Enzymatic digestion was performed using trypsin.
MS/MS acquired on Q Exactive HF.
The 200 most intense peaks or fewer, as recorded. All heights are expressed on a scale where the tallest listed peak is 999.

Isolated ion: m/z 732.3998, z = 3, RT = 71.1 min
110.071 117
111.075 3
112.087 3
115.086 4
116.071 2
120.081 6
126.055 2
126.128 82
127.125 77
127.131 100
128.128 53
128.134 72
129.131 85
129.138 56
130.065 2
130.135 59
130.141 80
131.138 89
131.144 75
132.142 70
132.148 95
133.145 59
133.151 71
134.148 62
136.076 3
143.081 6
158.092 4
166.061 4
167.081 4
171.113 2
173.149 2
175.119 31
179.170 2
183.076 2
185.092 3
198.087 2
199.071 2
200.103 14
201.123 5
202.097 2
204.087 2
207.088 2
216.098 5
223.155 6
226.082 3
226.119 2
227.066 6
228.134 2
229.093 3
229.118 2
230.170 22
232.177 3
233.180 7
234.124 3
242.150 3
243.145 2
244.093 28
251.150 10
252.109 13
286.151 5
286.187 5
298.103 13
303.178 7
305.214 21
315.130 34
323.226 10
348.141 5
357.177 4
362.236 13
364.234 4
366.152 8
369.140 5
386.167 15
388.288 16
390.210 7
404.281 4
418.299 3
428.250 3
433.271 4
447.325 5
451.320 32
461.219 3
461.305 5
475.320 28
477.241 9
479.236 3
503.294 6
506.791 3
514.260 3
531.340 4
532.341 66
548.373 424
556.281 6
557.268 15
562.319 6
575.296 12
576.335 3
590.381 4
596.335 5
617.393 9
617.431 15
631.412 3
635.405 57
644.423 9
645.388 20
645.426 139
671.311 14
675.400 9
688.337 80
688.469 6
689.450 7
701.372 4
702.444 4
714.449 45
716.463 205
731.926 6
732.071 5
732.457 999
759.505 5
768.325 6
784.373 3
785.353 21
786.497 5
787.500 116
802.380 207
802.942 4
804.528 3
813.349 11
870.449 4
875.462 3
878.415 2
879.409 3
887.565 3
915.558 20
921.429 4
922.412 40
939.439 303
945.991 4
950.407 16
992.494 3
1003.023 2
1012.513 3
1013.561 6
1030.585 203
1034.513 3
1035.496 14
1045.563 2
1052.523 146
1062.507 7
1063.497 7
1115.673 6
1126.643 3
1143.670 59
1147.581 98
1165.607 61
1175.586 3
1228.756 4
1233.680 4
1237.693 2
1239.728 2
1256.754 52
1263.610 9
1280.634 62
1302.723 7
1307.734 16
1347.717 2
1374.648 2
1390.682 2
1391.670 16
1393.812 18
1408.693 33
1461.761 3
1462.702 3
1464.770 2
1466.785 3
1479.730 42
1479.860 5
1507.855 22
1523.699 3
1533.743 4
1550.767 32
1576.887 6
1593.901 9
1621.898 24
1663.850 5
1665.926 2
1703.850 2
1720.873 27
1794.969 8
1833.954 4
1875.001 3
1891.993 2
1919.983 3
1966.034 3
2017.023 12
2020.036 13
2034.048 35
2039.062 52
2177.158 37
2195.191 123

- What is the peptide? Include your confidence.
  {"(+304.21)-GIGLAAQDILHNNPSSQR": "firm"}

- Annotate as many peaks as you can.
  [(110.071, "imm H"), (111.075, "imm H isotope"), (112.087, "imm R-NH3"), (115.086, "internal AA-CO"), (126.128, "tag reporter"), (127.125, "tag reporter"), (127.131, "tag reporter"), (128.128, "tag reporter"), (128.134, "tag reporter"), (129.131, "tag reporter"), (129.138, "tag reporter"), (130.135, "tag reporter"), (130.141, "tag reporter"), (131.138, "tag reporter"), (131.144, "tag reporter"), (132.142, "tag reporter"), (132.148, "tag reporter"), (133.145, "tag reporter"), (133.151, "tag reporter"), (134.148, "tag reporter"), (143.081, "internal AA"), (158.092, "y1-NH3"), (167.081, "internal PS-H2O"), (171.113, "internal IG"), (175.119, "y1"), (185.092, "internal PS"), (198.087, "internal SQ-H2O"), (200.103, "internal AQ"), (201.123, "internal DI-CO"), (216.098, "internal SQ"), (223.155, "internal LH-CO"), (229.093, "internal NN"), (229.118, "internal DI"), (242.150, "internal GLA"), (244.093, "internal QD"), (251.150, "internal LH"), (252.109, "internal HN"), (286.151, "y2-NH3"), (303.178, "y2"), (305.214, "whole tag"), (315.130, "internal AQD"), (357.177, "internal QDI"), (362.236, "b1"), (364.234, "internal ILH"), (366.152, "internal HNN"), (386.167, "internal AAQD"), (390.210, "y3"), (447.325, "a2"), (461.219, "y8-H2O++"), (475.320, "b2"), (477.241, "y4"), (479.236, "internal LHNN"), (532.341, "b3"), (556.281, "y5-H2O"), (557.268, "y5-NH3"), (617.431, "a4"), (645.426, "b4"), (671.311, "y6-NH3"), (688.337, "y6"), (688.469, "a5"), (716.463, "b5"), (759.505, "a6"), (784.373, "y7-H2O"), (785.353, "y7-NH3"), (787.500, "b6"), (802.380, "y7"), (802.942, "b13-NH3++"), (887.565, "a7"), (915.558, "b7"), (921.429, "y8-H2O"), (922.412, "y8-NH3"), (939.439, "y8"), (1013.561, "b8-NH3"), (1030.585, "b8"), (1034.513, "y9-H2O"), (1035.496, "y9-NH3"), (1052.523, "y9"), (1115.673, "a9"), (1126.643, "b9-NH3"), (1143.670, "b9"), (1165.607, "y10"), (1228.756, "a10"), (1239.728, "b10-NH3"), (1256.754, "b10"), (1263.610, "y11-NH3"), (1280.634, "y11"), (1390.682, "y12-H2O"), (1391.670, "y12-NH3"), (1393.812, "b11"), (1408.693, "y12"), (1462.702, "y13-NH3"), (1479.730, "y13"), (1479.860, "a12"), (1507.855, "b12"), (1533.743, "y14-NH3"), (1550.767, "y14"), (1593.901, "a13"), (1621.898, "b13"), (1663.850, "y15"), (1703.850, "y16-NH3"), (1720.873, "y16"), (1833.954, "y17"), (1875.001, "b16-H2O"), (2195.191, "parent")]

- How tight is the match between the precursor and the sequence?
  The mass error is -0.2 ppm, as the calculated m/z is 732.3999.

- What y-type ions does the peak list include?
  y1, y2, y3, y4, y6, y7, y8, y9, y10, y11, y12, y13, y14, y15, y16 and y17.